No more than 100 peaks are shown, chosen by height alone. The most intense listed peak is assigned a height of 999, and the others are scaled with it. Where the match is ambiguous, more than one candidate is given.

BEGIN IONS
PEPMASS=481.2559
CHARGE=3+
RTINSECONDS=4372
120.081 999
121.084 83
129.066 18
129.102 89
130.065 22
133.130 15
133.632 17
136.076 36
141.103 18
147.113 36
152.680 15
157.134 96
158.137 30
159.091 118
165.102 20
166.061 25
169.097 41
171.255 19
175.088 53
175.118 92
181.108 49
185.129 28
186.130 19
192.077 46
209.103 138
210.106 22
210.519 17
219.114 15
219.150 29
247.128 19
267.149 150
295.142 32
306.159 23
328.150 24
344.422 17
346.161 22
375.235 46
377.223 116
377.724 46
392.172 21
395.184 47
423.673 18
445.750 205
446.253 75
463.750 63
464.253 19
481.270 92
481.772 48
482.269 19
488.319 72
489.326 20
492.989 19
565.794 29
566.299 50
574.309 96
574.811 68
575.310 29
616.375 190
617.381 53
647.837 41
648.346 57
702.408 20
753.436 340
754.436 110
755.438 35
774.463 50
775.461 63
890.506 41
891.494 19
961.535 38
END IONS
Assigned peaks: 120.081 -> imm. F; 121.084 -> imm. F isotope; 159.091 -> imm. W; 175.118 -> y1; 181.108 -> int(AH-CO); 209.103 -> int(AH); 210.106 -> int(AH) isotope; 267.149 -> a2; 295.142 -> b2; 346.161 -> int(AHH); 375.235 -> y3; 377.223 -> y6++; 377.724 -> y6++ isotope; 395.184 -> int(WAH); 445.750 -> y7++; 446.253 -> y7++ isotope; 488.319 -> y4; 489.326 -> y4 isotope; 565.794 -> y9-NH3++; 574.309 -> y9++; 574.811 -> y9++ isotope; 575.310 -> y9++ 2nd isotope; 616.375 -> y5; 617.381 -> y5 isotope; 647.837 -> y10++; 753.436 -> y6; 754.436 -> y6 isotope; 755.438 -> y6 2nd isotope; 890.506 -> y7; 961.535 -> y8
Ranked matches:
* FFWAHHQLTVR (prob. 0.99)
Molecular formula: C70H96N20O14
Mass error: +3.0 ppm
Neutral mass: 1440.746 Da
Cleavage: one end was not made by the enzyme

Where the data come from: Protease for the digest: trypsin. Data acquired on Q Exactive HF.